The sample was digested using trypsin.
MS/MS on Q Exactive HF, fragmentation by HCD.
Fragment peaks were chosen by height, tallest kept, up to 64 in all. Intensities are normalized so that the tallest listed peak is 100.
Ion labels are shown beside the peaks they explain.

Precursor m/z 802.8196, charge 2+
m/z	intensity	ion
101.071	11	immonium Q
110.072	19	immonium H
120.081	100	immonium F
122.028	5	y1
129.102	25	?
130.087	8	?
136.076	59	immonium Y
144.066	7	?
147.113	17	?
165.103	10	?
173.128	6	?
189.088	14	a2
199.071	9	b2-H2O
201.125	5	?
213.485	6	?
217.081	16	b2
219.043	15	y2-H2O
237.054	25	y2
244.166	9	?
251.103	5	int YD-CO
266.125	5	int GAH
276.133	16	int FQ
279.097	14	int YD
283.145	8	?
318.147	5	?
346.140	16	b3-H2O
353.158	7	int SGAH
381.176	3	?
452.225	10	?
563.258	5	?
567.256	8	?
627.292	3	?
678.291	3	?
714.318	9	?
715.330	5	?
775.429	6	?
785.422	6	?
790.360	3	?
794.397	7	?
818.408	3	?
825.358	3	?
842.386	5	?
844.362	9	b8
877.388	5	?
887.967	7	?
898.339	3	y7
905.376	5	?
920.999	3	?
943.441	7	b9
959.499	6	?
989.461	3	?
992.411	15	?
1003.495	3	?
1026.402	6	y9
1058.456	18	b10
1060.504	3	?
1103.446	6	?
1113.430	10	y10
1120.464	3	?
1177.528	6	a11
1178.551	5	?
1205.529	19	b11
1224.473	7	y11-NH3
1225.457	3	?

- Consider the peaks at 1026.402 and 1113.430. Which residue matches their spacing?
  The gap amounts to 87.028; the matching residue is serine (S) at residue mass 87.032.

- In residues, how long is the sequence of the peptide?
  Its length is 14 residues.

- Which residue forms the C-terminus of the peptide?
  C, that is, cysteine.

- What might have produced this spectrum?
    DTFQSGAHVDFYDC - 99%

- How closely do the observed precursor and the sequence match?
  The error is -0.2 ppm relative to the theoretical m/z of 802.8197.

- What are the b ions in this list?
  b2, b8, b9, b10 and b11.

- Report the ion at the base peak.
  Assignment for m/z 120.081: immonium F, i.e. the immonium ion of phenylalanine.